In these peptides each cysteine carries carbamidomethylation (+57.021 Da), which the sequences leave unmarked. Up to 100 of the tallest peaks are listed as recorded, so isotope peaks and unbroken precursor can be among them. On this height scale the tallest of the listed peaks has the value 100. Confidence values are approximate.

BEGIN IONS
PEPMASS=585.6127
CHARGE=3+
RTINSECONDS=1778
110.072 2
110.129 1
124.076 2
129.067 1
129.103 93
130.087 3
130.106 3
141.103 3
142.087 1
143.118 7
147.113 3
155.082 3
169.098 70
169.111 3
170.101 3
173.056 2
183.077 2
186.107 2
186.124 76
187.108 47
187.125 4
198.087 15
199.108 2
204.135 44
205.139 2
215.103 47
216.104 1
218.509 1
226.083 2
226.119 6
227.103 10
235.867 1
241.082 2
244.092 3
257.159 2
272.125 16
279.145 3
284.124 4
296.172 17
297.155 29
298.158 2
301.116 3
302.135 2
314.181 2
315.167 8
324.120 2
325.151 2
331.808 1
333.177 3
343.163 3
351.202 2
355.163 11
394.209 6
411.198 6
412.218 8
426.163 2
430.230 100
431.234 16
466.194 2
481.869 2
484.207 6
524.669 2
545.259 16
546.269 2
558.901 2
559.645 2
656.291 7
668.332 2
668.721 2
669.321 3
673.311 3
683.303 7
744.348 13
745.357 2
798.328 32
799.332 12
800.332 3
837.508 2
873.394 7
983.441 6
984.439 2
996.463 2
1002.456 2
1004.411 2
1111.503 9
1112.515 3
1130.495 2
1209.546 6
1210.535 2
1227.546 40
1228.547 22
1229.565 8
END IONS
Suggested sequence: VDGAGKPGAEEAQDPEGK
Reliability: 0.99
PTMs: none
Calculated monoisotopic mass: 1753.8119 Da
Explained intensity: 69%
Species: Homo sapiens
Precursor neutral mass: 1753.816 Da
Assignments:
m/z 129.067: int GA
m/z 129.103: y1-H2O
m/z 130.087: y1-NH3
m/z 130.106: y1-H2O iso1
m/z 147.113: y1
m/z 155.082: int PG
m/z 173.056: int DG
m/z 186.124: y2-H2O
m/z 187.108: a2
m/z 187.125: y2-H2O iso1
m/z 199.108: int PE-CO
m/z 204.135: y2
m/z 205.139: y2 iso1
m/z 215.103: b2
m/z 216.104: b2 iso1
m/z 226.119: int PGA
m/z 227.103: int PE
m/z 244.092: int QD
m/z 257.159: int AGK
m/z 272.125: b3
m/z 284.124: int PEG
m/z 301.116: int DGAG
m/z 314.181: int GAGK
m/z 315.167: y3-H2O
m/z 325.151: b4-H2O
m/z 333.177: y3
m/z 343.163: b4
m/z 355.163: int PGAE
m/z 412.218: y4-H2O
m/z 430.230: y4
m/z 431.234: y4 iso1
m/z 484.207: int PGAEE
m/z 545.259: y5
m/z 656.291: y6-NH3
m/z 669.321: y13-H2O^2+
m/z 673.311: y6
m/z 744.348: y7
m/z 745.357: y7 iso1
m/z 873.394: y8
m/z 1002.456: y9
m/z 1130.495: y11
m/z 1209.546: y12-H2O
m/z 1227.546: y12
m/z 1228.547: y12 iso1

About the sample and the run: Organism(s): Homo sapiens. For these spectra the fragmentation method was HCD.